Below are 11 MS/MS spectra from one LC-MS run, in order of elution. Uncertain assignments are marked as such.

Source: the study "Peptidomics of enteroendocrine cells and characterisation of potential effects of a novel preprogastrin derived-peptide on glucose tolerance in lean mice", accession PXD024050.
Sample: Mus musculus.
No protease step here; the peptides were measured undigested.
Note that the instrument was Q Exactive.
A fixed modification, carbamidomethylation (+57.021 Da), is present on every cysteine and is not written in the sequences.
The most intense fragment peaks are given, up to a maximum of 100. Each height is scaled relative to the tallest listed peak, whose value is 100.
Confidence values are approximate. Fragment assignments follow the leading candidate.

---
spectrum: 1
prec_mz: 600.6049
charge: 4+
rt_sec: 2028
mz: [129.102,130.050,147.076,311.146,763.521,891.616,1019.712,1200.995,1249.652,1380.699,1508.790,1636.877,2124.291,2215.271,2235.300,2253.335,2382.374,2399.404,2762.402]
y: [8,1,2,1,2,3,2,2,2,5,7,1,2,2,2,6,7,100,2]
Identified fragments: 147.076 -> y_1 +Q, 1249.652 -> y_10, 1380.699 -> y_11 +M, 1508.790 -> y_12 +K, 1636.877 -> y_13 +K, 2215.271 -> y_18, 763.521 -> b_7, 891.616 -> b_8 +K, 1019.712 -> b_9 +K, 2124.291 -> b_18, 2253.335 -> b_19 +E, 130.050 -> y_1-NH3, 2399.404 -> precursor
Rank 1: ALIRVPLKKMKSIRETMKEQ
How sure: highly likely
Matched intensity: 86% | Protein match: Gastricsin (Pgc, Q9D7R7)

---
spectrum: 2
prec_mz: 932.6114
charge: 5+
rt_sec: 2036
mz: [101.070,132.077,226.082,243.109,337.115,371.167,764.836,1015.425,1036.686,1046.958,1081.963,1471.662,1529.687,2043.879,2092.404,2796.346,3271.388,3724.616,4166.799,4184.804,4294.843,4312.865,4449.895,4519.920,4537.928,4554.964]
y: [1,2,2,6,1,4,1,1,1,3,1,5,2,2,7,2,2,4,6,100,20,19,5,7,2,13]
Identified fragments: nothing assigned
Rank 1: unassigned

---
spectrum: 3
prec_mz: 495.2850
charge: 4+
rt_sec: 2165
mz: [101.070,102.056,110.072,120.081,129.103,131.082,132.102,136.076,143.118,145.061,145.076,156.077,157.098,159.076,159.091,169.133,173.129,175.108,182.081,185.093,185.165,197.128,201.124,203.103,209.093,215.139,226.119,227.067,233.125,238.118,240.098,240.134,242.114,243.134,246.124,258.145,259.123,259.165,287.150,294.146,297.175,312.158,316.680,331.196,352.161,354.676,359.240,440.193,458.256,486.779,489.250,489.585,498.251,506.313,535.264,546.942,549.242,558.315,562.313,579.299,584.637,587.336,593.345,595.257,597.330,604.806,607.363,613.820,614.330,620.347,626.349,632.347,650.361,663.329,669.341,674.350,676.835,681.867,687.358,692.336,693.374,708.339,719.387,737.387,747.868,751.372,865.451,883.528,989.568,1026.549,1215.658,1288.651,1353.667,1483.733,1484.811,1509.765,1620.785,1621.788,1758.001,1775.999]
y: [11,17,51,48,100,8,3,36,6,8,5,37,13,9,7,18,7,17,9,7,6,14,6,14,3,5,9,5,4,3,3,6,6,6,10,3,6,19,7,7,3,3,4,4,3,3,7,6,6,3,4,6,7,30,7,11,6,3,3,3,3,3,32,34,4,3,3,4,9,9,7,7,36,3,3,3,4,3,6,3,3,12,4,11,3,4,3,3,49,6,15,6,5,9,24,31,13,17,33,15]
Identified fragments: 359.240 -> y_3 +RLA, 506.313 -> y_4 +F, 593.345 -> y_5 +S, 297.175 -> y_5(2+), 650.361 -> y_6 +G, 737.387 -> y_7 +S, 865.451 -> y_9 +GA, 626.349 -> y_19(3+), 203.103 -> b_2 +TT, 1775.999 -> b_18, 632.347 -> y_6-H2O, 316.680 -> y_6-H2O(2+), 719.387 -> y_7-H2O, 185.093 -> b_2-H2O, 242.114 -> b_3-H2O, 1758.001 -> b_18-H2O, 175.108 -> a_2, 240.134 -> int TGV-H2O, 258.145 -> int TGV, 101.070 -> Q immonium, 120.081 -> F immonium
Rank 1: TTGVLKQTKGVGASGSFRLA
How sure: highly likely
Matched intensity: 27%

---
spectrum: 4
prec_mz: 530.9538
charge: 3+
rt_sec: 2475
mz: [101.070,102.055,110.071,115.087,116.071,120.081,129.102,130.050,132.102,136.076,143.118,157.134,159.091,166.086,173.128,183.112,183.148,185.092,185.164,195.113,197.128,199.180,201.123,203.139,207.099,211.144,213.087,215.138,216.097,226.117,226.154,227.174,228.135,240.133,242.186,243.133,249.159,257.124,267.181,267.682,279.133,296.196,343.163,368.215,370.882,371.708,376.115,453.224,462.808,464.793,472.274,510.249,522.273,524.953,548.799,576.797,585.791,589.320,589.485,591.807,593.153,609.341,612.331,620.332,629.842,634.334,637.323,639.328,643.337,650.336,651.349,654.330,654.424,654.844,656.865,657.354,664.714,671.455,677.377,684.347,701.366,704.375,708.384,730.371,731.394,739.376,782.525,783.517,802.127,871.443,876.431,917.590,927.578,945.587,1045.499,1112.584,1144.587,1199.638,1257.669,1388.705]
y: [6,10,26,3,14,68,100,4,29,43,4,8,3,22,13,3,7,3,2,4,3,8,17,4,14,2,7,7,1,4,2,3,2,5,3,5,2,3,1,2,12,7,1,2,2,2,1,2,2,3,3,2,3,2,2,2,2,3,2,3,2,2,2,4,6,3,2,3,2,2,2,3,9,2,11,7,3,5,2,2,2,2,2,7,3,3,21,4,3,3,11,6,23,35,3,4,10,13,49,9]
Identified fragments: nothing assigned
Rank 1: none found

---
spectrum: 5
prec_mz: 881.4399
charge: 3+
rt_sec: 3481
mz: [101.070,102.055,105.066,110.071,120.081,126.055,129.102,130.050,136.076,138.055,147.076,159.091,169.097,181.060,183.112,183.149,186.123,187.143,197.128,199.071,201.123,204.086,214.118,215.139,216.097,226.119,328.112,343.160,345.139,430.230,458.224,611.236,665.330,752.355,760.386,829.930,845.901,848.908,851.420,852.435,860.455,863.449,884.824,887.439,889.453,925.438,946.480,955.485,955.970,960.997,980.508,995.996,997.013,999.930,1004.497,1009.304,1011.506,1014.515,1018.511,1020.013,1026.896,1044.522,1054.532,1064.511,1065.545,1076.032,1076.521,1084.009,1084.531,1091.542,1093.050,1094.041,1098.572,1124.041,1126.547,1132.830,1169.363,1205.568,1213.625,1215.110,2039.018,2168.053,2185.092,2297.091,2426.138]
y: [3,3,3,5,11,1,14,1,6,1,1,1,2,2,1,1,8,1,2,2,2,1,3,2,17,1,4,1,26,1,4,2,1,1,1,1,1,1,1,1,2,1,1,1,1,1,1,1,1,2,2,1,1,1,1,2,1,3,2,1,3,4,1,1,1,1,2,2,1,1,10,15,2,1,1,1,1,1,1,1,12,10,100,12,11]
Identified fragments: 147.076 -> y_1 +Q, 665.330 -> y_5, 752.355 -> y_6 +S, 851.420 -> y_7 +V, 995.996 -> y_17(2+), 1044.522 -> y_18(2+) +P, 2185.092 -> y_19 +P, 1093.050 -> y_19(2+), 216.097 -> b_2 +SQ, 345.139 -> b_3 +E, 458.224 -> b_4 +I, 130.050 -> y_1-NH3, 2168.053 -> y_19-NH3, 1084.531 -> y_19-NH3(2+), 199.071 -> b_2-NH3, 328.112 -> b_3-NH3, 887.439 -> b_16-H2O(2+), 430.230 -> a_4, 187.143 -> int TL-CO, 197.128 -> int PV, 215.139 -> int TL, 101.070 -> Q immonium, 102.055 -> E immonium, 120.081 -> F immonium, 159.091 -> W immonium
Rank 1: SQEIPPDWDQGPVKTLVSKNFEQ
How sure: highly likely
Matched intensity: 57% | Protein match: Protein disulfide-isomerase A2 (Pdia2, D3Z6P0)

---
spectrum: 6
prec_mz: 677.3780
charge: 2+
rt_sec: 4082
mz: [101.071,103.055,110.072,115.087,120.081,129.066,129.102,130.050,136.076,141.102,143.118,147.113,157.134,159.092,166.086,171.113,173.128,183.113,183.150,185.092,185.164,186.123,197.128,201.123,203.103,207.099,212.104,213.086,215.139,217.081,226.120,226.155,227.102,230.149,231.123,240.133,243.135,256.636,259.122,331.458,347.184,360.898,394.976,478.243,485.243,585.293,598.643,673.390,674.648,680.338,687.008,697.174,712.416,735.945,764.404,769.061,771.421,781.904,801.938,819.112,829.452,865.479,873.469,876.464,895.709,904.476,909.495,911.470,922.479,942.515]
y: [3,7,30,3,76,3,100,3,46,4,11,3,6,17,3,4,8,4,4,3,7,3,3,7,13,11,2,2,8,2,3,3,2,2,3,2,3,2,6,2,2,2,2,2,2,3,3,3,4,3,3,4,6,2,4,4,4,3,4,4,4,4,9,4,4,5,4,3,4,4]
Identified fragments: nothing assigned
Rank 1: not identified

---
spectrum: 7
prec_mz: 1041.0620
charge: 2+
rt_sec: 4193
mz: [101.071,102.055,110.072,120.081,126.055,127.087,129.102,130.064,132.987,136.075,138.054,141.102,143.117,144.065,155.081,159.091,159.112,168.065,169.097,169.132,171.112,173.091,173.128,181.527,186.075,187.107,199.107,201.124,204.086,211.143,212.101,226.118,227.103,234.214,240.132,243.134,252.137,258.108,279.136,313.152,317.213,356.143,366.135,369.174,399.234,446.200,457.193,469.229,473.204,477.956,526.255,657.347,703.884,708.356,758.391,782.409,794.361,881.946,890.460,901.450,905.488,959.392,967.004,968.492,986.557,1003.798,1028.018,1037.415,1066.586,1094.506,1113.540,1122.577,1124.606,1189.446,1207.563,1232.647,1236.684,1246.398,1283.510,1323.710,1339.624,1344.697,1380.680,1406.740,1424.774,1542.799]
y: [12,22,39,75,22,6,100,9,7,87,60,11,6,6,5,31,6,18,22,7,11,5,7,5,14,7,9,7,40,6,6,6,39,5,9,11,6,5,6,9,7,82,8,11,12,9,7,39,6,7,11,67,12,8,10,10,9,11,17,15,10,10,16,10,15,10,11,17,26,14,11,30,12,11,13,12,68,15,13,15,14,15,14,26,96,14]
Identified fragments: 657.347 -> y_6, 758.391 -> y_7 +T, 243.134 -> b_2 +EL, 399.234 -> b_3 +R, 1066.586 -> b_9, 1236.684 -> b_11 +GI, 1323.710 -> b_12 +S, 1424.774 -> b_13 +T, 890.460 -> b_16(2+) +PEE, 171.112 -> y_2-H2O, 1406.740 -> b_13-H2O, 703.884 -> b_13-H2O(2+), 881.946 -> b_16-NH3(2+), 967.004 -> b_18-NH3(2+), 102.055 -> a_1, 356.143 -> int PEE, 457.193 -> int TPEE, 469.229 -> int PEEL
Rank 1: ELRPTLNELGISTPEELGL
How sure: highly likely
Matched intensity: 33% | Protein match: Cytochrome c oxidase subunit 5A, mitochondrial (Cox5a, P12787)

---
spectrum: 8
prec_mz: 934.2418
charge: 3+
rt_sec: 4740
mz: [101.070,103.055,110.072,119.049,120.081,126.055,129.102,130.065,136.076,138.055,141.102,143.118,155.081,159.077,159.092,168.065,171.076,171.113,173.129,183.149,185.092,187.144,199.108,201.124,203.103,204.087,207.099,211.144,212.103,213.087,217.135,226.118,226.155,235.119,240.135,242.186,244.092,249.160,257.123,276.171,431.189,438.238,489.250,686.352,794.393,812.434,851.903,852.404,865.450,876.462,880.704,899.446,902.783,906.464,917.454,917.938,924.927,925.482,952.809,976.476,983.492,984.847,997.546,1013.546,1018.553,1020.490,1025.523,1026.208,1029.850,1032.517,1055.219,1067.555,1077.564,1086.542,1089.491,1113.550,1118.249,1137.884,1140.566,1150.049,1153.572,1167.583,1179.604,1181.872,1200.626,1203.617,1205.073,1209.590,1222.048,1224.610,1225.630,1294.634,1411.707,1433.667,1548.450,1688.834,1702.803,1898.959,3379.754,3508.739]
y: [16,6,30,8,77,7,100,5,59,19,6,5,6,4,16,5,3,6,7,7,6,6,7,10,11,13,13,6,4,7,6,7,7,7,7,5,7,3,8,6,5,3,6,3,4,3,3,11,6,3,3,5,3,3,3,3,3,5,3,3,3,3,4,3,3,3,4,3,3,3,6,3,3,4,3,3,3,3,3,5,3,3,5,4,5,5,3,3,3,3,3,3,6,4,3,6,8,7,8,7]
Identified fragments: nothing assigned
Rank 1: none found

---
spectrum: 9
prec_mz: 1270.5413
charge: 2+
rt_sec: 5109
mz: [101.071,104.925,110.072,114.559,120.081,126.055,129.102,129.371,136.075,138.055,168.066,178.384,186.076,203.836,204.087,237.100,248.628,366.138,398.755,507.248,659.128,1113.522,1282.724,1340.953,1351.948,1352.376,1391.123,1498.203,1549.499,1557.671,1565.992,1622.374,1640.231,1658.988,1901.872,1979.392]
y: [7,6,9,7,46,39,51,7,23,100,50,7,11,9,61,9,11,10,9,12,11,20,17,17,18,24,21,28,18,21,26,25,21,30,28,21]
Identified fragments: nothing assigned
Rank 1: no reliable match

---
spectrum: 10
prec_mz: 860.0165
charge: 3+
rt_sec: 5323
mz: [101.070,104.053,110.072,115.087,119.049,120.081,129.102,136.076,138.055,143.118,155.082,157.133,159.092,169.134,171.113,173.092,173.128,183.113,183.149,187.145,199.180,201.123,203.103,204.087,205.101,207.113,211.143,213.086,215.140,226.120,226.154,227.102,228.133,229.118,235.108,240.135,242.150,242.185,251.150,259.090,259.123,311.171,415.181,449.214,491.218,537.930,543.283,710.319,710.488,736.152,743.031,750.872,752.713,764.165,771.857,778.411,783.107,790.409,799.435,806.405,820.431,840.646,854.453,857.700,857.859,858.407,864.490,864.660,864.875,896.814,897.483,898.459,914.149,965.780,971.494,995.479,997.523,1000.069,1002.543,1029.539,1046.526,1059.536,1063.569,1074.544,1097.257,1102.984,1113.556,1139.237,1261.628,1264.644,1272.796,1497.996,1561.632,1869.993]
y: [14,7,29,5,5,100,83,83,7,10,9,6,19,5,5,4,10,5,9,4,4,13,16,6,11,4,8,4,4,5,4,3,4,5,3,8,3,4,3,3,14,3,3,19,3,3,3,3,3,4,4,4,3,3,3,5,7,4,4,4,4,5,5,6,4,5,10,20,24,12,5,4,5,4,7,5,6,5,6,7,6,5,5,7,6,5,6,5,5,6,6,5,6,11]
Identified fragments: nothing assigned
Rank 1: no confident match

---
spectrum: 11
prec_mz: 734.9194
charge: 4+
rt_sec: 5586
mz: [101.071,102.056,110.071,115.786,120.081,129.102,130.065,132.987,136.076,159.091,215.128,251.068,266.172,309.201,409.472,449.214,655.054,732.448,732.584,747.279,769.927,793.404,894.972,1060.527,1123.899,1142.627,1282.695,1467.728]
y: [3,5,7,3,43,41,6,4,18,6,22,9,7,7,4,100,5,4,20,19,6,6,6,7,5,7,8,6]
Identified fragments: nothing assigned
Rank 1: no reliable match